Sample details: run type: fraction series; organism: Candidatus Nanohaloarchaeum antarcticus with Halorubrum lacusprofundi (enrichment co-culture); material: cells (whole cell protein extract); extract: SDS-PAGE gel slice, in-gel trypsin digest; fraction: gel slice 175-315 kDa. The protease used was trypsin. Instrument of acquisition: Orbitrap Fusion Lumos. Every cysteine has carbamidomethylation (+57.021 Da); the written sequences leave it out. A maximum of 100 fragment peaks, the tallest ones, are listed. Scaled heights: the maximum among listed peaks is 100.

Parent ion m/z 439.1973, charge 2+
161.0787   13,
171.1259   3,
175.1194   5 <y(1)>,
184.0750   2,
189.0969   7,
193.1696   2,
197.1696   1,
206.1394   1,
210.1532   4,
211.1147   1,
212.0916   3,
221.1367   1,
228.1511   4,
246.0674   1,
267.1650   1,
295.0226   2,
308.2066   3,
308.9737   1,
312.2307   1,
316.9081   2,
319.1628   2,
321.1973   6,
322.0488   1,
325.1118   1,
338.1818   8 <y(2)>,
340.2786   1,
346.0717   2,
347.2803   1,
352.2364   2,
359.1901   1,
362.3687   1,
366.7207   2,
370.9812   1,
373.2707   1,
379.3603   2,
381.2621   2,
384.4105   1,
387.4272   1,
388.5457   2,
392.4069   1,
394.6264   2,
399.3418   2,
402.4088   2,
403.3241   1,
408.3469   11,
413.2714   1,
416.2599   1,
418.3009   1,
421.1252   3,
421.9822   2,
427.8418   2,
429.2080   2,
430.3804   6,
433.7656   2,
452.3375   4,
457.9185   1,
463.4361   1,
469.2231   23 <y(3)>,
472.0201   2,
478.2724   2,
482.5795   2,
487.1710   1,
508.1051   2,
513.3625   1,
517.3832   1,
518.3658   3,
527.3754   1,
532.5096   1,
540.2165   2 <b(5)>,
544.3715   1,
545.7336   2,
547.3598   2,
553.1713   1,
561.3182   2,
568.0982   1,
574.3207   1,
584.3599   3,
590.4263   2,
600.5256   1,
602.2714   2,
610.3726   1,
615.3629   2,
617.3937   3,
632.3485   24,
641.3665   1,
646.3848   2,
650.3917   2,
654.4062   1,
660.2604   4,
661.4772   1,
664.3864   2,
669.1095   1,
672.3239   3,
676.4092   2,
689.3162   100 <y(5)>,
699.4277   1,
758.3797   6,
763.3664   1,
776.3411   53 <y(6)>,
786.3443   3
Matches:
- TSGYMYR 0.98
Matched intensity: 46% | Cleavages seen: 5 of 6 | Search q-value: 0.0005 | Observed mass: 876.380 Da